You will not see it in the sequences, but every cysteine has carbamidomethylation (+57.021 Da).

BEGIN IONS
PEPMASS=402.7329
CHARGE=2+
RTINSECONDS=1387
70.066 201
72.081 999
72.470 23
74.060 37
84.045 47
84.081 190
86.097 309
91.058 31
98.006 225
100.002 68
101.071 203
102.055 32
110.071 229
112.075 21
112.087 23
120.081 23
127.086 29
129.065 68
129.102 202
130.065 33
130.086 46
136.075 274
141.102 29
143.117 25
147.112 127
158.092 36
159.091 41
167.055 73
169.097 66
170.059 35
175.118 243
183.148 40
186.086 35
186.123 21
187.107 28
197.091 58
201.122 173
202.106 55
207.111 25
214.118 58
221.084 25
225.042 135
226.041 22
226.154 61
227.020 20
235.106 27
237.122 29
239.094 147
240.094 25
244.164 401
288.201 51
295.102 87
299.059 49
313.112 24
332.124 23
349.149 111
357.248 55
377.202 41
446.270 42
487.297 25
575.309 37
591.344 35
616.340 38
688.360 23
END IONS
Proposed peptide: VNAYLPK
Match confidence: good
Modifications: none
Elemental formula: C38H61N9O10
Monoisotopic mass: 803.4541 Da
Precursor error: -3.6 ppm
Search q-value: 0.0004
Taxon: Nitrospira moscoviensis
Precursor neutral mass: 803.451 Da
Assigned peaks: 147.112 is y1, 244.164 is y2, 357.248 is y3, 591.344 is y5, 214.118 is b2, 129.102 is y1-H2O, 130.086 is y1-NH3, 226.154 is y2-H2O, 688.360 is y6-NH3, 197.091 is b2-NH3, 186.123 is a2, 158.092 is internal-NA-CO, 186.086 is internal-NA, 207.111 is internal-AY-CO, 235.106 is internal-AY, 349.149 is internal-NAY, 70.066 is immonium P, 72.081 is immonium V, 84.081 is immonium K-NH3, 86.097 is immonium L/I, 136.075 is immonium Y

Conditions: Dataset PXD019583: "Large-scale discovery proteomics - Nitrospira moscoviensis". The sample was sourced from Nitrospira moscoviensis. The sample: run type: fraction series; strain: M-1; genome: NZ_CP011801.1; material: cells; medium: NOB mineral salts medium with nitrite; setting: membrane bioreactor, steady state; extract: soluble protein fraction, high pH reversed-phase fractionated; fraction: high pH fraction 3. Peptides were generated by digestion with trypsin. Mass spectrometer used: Q Exactive.